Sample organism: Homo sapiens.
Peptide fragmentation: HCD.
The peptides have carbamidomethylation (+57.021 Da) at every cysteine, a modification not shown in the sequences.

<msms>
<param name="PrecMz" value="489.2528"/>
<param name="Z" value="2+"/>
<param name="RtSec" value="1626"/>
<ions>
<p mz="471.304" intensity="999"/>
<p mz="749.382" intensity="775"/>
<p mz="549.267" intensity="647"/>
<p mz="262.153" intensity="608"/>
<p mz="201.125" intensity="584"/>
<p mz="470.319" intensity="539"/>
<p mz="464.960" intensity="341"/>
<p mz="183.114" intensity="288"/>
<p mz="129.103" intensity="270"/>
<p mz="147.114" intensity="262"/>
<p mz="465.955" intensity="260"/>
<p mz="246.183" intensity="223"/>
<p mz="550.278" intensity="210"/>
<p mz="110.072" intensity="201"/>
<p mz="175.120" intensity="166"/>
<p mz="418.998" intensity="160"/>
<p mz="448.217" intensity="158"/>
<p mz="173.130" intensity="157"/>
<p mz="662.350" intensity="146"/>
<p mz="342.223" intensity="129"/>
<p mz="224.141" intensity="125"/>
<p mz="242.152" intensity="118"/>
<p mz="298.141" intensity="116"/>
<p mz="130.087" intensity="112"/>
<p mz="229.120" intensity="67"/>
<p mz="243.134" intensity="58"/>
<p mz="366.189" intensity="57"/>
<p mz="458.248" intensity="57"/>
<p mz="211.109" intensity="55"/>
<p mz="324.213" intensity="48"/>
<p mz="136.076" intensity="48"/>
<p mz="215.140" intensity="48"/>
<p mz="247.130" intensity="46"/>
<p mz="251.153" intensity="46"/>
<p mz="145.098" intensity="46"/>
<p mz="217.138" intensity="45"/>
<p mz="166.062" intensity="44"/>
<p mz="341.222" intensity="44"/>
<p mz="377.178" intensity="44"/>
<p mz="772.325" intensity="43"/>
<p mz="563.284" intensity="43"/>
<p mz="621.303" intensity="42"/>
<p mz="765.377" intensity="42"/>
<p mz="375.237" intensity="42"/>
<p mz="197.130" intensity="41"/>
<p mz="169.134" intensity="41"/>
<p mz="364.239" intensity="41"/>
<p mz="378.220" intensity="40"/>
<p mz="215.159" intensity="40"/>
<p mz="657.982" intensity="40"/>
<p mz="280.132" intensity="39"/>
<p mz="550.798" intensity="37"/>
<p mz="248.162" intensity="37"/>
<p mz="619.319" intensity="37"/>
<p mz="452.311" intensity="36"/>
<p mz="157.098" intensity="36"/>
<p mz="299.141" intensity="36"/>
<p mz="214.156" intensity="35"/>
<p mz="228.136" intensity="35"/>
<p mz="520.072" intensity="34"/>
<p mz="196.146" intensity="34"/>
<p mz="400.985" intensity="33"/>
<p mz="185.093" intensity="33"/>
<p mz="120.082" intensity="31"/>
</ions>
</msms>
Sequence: [Carbamyl]-KGSLTADDK (confidence 75%); alternatively other (confidence 25%)
Labelled peaks: 147.114: y1 | 749.382: y7 | 129.103: y1-H2O | 130.087: y1-NH3 | 366.189: y7-H2O++ | 299.141: b3-NH3